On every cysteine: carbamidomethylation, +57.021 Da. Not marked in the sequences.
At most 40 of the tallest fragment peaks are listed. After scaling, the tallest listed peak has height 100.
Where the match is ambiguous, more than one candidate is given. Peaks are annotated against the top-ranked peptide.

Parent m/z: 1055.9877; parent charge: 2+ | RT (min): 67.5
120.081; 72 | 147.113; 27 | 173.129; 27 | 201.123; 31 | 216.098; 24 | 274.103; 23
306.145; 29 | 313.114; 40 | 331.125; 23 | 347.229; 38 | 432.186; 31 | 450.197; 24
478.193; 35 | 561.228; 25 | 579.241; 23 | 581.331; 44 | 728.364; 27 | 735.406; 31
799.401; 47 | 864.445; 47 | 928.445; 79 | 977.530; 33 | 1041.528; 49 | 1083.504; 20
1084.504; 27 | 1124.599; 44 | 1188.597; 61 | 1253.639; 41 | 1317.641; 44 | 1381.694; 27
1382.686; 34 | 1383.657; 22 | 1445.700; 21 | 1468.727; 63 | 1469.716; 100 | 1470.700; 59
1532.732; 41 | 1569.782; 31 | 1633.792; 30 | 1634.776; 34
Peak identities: no assignments
Top hit: unknown
Neutral mass: 2109.961 Da

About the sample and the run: Protease used: trypsin. Note that the data were acquired on Orbitrap Exploris 480 with HCD fragmentation.